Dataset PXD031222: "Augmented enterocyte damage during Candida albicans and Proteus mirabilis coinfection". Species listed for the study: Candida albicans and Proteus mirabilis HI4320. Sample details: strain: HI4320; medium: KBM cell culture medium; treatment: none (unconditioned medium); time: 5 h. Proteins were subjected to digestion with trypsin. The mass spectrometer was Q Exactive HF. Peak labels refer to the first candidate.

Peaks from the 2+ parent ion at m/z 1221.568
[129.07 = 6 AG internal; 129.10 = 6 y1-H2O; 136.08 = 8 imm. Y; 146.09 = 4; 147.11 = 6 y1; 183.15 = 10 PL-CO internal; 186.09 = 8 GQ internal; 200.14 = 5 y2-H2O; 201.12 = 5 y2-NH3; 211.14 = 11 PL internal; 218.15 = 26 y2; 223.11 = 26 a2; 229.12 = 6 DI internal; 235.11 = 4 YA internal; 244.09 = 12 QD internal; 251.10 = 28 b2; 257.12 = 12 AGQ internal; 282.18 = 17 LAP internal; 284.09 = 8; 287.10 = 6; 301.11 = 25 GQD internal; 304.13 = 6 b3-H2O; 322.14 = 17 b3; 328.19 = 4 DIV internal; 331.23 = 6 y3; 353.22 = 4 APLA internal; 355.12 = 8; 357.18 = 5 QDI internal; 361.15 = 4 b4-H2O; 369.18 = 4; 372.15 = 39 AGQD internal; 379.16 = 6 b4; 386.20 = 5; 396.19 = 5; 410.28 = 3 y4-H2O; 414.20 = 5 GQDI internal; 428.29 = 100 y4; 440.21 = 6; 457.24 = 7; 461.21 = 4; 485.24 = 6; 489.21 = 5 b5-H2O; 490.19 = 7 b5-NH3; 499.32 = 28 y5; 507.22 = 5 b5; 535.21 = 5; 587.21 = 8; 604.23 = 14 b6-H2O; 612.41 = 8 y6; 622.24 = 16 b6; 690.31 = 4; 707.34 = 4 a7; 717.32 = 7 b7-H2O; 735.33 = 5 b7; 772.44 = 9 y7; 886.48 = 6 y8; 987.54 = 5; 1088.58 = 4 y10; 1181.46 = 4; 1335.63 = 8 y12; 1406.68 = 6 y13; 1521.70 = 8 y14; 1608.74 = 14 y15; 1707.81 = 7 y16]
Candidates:
#1 SYAGQDIVSN[+0.9840]ASC[+57.0215]TTNC[+57.0215]LAPLAK (secure)
Formula: C101H164N28O38S2
Calculated monoisotopic mass: 2441.1203 Da
Matched intensity: 87%
Cleavages seen: 19 of 22
Source protein: Glyceraldehyde-3-phosphate dehydrogenase (gapA, B4EXT7)
Position in protein: 138-160
Species: Proteus mirabilis
Measured neutral mass: 2441.121 Da
Residues whose order the peaks leave open: S1-Y2, S12-C13